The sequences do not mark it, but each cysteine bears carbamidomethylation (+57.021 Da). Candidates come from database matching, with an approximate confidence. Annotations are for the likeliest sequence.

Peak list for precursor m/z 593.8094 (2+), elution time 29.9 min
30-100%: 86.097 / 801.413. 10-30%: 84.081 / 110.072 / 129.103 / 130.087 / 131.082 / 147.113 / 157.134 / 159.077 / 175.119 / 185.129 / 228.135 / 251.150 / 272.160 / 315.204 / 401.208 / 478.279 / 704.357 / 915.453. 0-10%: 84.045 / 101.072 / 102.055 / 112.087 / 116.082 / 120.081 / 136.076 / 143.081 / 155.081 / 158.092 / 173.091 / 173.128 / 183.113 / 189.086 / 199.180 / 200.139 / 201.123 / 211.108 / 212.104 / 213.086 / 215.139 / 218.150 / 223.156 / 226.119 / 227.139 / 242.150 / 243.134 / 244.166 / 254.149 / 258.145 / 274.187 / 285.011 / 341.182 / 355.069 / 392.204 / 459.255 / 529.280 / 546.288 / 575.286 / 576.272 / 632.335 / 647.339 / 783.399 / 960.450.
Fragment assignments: 147.11 is y_1, 218.15 is y_2, 315.20 is y_3, 459.26 is y_5, 546.29 is y_6, 647.34 is y_7, 704.36 is y_8, 801.41 is y_9, 401.21 is y_9++, 915.45 is y_10, 159.08 is b_2, 272.16 is b_3, 129.10 is y_1-H2O, 130.09 is y_1-NH3, 200.14 is y_2-H2O, 201.12 is y_2-NH3, 783.40 is y_9-H2O, 392.20 is y_9-H2O++, 254.15 is b_3-H2O, 131.08 is a_2, 244.17 is a_3, 155.08 is int(PG), 157.13 is int(AI-CO), 185.13 is int(AI), 189.09 is int(TS), 212.10 is int(NP), 228.14 is int(IN), 84.08 is immonium K-NH3, 86.10 is immonium L/I
Likeliest peptide: SAINPGTSGSPAK - secure
Theoretical neutral mass: 1185.5990 Da
Precursor mass error: +4.4 ppm
Bonds covered: 10 of 12
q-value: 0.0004
Protein match: Probable endochitinase (cht-1, Q11174)
Residues: 312-324
Taxon: Caenorhabditis elegans
Cleavage: one end was not made by the enzyme

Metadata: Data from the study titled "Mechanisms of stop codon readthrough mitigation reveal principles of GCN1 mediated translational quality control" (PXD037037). Organisms in this study: Caenorhabditis elegans and Homo sapiens. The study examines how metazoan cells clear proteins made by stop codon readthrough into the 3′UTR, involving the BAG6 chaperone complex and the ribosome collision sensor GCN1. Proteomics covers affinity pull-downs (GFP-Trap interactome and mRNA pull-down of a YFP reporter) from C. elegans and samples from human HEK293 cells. Proteins were digested with trypsin. These are HCD spectra acquired on Q Exactive HF.